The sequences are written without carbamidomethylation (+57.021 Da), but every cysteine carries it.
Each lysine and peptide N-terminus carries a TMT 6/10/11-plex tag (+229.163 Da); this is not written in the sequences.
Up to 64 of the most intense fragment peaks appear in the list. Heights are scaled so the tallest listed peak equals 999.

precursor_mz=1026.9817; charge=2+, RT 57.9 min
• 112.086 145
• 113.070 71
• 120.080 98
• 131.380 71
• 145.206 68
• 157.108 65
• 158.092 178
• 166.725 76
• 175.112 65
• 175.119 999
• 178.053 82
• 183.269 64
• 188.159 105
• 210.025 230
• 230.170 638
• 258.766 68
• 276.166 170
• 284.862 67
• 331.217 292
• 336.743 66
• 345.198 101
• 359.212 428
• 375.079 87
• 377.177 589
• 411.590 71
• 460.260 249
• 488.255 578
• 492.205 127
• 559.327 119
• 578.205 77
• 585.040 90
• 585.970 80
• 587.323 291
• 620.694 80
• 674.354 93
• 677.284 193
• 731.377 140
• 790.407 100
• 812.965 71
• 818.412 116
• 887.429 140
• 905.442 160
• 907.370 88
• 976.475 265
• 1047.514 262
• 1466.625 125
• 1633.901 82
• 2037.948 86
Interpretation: EEVSGSSAAVTENADSDR
Estimated probability: 99%
PTMs: only the fixed ones; Chemical formula: C78[13C]4H134N23[15N]O37; Precursor mass error: +2.1 ppm; Matched intensity: 74%; Cleavages seen: 14 of 17; Protein match: Protein ITPRID2 (ITPRID2, P28290); Protein positions: 361-378; Observed mass: 2051.949 Da
Assigned peaks: R-17 immonium = 112.086, y1-18 = 157.108, y1-17 = 158.092, y1 = 175.119, cleaved tag = 230.170, a1 = 331.217, b1 = 359.212, y3 = 377.177, a2 = 460.260, b2 = 488.255, y4 = 492.205, a3 = 559.327, b3 = 587.323, b4 = 674.354, y6 = 677.284, b5 = 731.377, b6 = 818.412, b7-18 = 887.429, b7 = 905.442, y8 = 907.370, b8 = 976.475, b9 = 1047.514, y15 = 1466.625

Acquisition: The sample under study is from Homo sapiens. For digestion, trypsin was used. MS instrument: Q Exactive.